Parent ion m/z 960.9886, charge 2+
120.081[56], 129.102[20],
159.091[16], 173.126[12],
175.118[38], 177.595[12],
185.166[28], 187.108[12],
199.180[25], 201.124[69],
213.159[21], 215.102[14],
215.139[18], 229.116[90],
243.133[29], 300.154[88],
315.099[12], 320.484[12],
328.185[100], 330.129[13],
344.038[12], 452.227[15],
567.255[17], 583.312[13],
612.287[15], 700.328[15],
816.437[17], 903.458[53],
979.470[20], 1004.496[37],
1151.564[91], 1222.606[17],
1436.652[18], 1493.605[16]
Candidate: LDVLEEAFTSENWIVR - 0.99
Molecular formula: C87H133N21O28; Monoisotopic mass: 1919.9629 Da; Error: -0.1 ppm; Explained intensity: 63%; Backbone bonds with an ion: 8 of 15; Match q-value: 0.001; From protein: Dolichyl-diphosphooligosaccharide--protein glycosyltransferase subunit STT3 (DASC09_000520, A0AAV5QD96); Position in protein: 671-686
Identified fragments:
| m/z | ion |
|---|---|
| 120.081 | immonium F |
| 159.091 | immonium W |
| 175.118 | y1 |
| 187.108 | internal DV-CO |
| 201.124 | a2 |
| 213.159 | internal VL |
| 215.102 | internal DV |
| 229.116 | b2 |
| 243.133 | internal LE |
| 328.185 | b3 |
| 816.437 | y6 |
| 903.458 | y7 |
| 1004.496 | y8 |
| 1151.564 | y9 |
| 1222.606 | y10 |

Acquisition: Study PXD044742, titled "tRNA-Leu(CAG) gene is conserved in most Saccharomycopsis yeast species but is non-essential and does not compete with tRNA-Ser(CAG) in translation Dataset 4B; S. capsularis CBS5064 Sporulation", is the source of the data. The sample under study is from Saccharomycopsis capsularis. The study asks whether the conserved tRNA-Leu(CAG) gene of Saccharomycopsis yeasts causes CUG codons to be read as leucine as well as serine, particularly in meiosis and sporulation genes. This dataset holds shotgun proteomics of sporulating Saccharomycopsis capsularis strain CBS 5064 cultures, searched for CUG-site amino acid identity. The sample: strain: CBS 5064; material: cells; treatment: sporulation conditions; medium: YM agar; time: 24 days at 25 °C. Protein cleavage by trypsin. The experiment used Q Exactive as its mass spectrometer. Multiply charged fragments may be listed at their singly charged m/z, since the data were charge-deconvoluted.